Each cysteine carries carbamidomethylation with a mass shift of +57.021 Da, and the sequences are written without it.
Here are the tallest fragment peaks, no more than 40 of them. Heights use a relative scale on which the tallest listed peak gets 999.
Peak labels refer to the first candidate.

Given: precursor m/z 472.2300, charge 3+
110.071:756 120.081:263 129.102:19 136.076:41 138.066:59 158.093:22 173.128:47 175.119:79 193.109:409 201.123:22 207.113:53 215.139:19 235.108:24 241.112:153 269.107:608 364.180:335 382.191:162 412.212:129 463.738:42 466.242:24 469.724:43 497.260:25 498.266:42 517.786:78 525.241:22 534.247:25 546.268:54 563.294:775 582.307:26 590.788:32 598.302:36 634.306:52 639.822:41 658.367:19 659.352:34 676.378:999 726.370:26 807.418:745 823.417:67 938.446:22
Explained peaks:
* 175.119 = y1 +R
* 497.260 = y4 +HAN
* 598.302 = y5 +T
* 726.370 = y6 +Q
* 823.417 = y7 +P
* 412.212 = y7++
* 938.446 = y8 +D
* 469.724 = y8++
* 534.247 = y9++ +E
* 590.788 = y10++ +L
* 634.306 = y11++ +S
* 235.108 = b2 +FS
* 158.093 = y1-NH3
* 525.241 = y9-H2O++
* 207.113 = a2
* 110.071 = immonium H
* 120.081 = immonium F
Assignment: FSLEDPQTHANR
Certainty: 0.99
Other candidates: nothing close
Mods: none
Formula: C60H91N19O21
Monoisotopic mass: 1413.6637 Da
Bonds covered: 9 of 11
Source protein: Heat shock protein HSP 90-alpha (Hsp90aa1, P07901)
Termini: one end was not made by the enzyme

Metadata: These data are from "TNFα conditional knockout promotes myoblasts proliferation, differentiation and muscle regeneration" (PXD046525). The sample derives from Mus musculus. The protein sample was treated with trypsin for digestion. For these measurements the instrument was Orbitrap Exploris 480 and fragmentation was done by HCD.